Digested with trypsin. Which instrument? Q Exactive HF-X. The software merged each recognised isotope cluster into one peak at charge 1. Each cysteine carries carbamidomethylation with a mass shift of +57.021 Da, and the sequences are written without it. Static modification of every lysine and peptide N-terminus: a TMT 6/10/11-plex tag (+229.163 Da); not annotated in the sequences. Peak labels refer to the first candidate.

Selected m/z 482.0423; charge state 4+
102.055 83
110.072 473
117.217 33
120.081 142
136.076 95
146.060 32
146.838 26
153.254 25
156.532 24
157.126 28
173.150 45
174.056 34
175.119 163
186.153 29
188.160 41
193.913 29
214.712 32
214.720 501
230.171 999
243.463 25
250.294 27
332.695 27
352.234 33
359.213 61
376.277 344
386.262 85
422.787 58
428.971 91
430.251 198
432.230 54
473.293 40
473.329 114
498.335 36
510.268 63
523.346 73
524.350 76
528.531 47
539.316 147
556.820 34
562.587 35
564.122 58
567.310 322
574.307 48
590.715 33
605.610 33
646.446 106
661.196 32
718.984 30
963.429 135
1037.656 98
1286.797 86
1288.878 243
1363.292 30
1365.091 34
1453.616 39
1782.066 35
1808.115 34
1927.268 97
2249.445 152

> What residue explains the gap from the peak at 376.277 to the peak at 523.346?
Measured gap 147.069 versus residue mass 147.068: a match to phenylalanine (F).

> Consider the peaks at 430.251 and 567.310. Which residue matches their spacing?
With a residue mass of 137.059, histidine (H) matches the gap of 137.059.

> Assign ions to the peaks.
102.06 -> immonium E; 110.07 -> immonium H; 120.08 -> immonium F; 136.08 -> immonium Y; 230.17 -> intact tag; 359.21 -> b1; 376.28 -> y1; 430.25 -> b2; 523.35 -> y2; 539.32 -> a3; 567.31 -> b3; 1037.66 -> b5

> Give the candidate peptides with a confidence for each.
EAHLKYTTFK, 99%